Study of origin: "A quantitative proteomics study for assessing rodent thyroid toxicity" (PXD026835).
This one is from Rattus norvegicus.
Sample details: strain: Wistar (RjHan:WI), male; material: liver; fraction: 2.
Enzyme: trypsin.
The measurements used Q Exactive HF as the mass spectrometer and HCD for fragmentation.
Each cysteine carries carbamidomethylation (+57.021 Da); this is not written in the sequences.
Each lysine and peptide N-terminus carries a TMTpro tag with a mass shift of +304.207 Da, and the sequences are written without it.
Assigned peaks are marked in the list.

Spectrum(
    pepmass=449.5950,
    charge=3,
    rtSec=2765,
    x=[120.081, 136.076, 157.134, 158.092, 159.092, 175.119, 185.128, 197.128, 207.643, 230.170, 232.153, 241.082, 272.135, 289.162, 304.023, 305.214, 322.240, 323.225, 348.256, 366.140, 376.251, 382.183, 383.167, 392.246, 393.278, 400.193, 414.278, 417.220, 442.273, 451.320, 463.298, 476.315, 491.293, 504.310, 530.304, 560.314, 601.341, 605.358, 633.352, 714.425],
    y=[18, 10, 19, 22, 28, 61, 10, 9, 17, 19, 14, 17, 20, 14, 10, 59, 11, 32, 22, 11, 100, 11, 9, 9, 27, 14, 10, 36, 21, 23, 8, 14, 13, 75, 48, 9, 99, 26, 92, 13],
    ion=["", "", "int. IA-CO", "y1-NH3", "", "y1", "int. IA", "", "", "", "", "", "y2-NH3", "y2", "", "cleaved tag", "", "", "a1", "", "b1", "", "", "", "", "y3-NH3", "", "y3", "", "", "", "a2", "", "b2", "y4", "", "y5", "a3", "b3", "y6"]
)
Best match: AQEIALQNR
Confidence: high
Chemical formula: C51[13C]7H100N16[15N]2O18; Calculated mass: 1345.7639 Da; Mass error: -0.5 ppm; Bonds covered: 8 of 8; Source protein: Methylcrotonoyl-CoA carboxylase beta chain, mitochondrial (Mccc2, Q5XIT9); Protein positions: 156-164; Measured neutral mass: 1345.763 Da; Order taken from the database: none